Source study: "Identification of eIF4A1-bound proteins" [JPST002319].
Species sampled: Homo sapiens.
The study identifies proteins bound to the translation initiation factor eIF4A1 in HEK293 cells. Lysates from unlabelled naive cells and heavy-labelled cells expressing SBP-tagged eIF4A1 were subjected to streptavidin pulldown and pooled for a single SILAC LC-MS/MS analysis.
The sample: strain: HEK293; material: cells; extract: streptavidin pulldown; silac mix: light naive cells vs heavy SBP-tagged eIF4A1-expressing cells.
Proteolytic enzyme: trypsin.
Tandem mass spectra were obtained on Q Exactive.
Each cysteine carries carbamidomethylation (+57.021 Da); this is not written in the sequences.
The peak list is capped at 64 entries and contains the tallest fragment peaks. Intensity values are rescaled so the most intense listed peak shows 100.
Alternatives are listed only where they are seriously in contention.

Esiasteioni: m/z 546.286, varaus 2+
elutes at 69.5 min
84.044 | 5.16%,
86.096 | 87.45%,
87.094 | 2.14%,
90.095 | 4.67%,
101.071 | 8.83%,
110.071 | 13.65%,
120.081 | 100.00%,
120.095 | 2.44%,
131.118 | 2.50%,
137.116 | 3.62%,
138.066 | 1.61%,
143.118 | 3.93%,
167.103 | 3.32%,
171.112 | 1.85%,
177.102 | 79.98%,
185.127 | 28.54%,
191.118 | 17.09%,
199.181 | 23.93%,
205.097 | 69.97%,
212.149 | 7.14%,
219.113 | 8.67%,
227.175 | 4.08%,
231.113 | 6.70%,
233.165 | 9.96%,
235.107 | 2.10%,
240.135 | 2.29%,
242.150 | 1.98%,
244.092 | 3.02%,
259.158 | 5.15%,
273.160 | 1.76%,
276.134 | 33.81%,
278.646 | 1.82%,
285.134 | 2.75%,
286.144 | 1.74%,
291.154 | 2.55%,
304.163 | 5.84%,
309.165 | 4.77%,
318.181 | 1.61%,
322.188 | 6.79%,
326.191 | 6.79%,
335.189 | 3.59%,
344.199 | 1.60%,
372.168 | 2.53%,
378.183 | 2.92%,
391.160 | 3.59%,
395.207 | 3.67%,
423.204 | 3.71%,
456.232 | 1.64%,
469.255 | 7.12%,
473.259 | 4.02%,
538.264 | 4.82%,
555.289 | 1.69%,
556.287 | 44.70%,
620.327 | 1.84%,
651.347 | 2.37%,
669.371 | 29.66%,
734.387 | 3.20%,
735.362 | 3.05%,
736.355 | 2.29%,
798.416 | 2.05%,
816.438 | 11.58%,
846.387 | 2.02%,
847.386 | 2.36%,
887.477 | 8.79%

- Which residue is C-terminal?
  Arginine, written R.

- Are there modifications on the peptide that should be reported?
  Yes. Modification entry: a heavy SILAC label on R9.

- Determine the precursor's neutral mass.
  1090.557 Da, calculated as (m/z − 1.00728) × 2.

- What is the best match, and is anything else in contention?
  GFAFISFHR[Label:13C(6)15N(4)]
How sure: 0.99
Also possible: none in contention

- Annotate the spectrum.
  y1 at 185.127, y2 at 322.188, y3 at 469.255, y4 at 556.287, y4++ at 278.646, y5 at 669.371, y5++ at 335.189, y6 at 816.438, y7 at 887.477, b2 at 205.097, b3 at 276.134, b4 at 423.204, a2 at 177.102, a4 at 395.207, int(FA-CO) at 191.118, int(FA) at 219.113, int(SF) at 235.107, int(FH) at 285.134, int(SFH) at 372.168, immonium L/I at 86.096, immonium H at 110.071, immonium F at 120.081

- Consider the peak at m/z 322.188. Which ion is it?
  The ion observed at m/z 322.188 is y2. It represents the last 2 residues (HR), charge 1+.

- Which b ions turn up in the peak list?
  b2, b3 and b4.